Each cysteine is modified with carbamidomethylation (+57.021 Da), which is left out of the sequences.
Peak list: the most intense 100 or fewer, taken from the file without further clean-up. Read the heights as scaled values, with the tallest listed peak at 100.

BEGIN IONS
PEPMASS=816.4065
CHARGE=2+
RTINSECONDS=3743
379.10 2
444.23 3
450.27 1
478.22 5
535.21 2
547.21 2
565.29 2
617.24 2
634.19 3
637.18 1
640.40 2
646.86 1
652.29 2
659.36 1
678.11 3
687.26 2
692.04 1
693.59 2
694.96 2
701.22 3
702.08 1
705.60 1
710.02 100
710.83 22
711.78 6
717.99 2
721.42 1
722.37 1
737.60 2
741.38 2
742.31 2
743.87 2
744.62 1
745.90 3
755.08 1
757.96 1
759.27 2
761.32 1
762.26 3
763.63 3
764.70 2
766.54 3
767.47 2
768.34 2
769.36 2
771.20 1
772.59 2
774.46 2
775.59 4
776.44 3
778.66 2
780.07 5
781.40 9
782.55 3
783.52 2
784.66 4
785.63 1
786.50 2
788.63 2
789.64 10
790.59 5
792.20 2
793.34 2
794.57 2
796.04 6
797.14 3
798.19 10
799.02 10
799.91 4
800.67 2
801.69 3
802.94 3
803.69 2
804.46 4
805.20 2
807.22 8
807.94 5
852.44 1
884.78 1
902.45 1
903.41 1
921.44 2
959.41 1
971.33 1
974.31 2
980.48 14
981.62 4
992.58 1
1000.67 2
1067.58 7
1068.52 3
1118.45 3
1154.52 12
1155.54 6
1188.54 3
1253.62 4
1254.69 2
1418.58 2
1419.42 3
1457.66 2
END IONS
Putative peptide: SGYAVSSPVFAEYVR
ID confidence: 0.99
Elemental formula: C75H110N18O23; Error: -0.4 ppm; Backbone bonds with an ion: 4 of 14; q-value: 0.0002; Measured neutral mass: 1630.798 Da
Assigned peaks: b5 478.22, b6-H2O 547.21, b6 565.29, b7-H2O 634.19, b7 652.29, precursor-H2O^2 807.22, y8 980.48, y8 M+1 981.62, y9 1067.58, y9 M+1 1068.52, y10 1154.52, y10 M+1 1155.54, y11 1253.62, y11 M+1 1254.69

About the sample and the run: Protein cleavage by trypsin. Method used for fragmentation: CID. Fragment masses are of low resolution, good to about 0.5 m/z.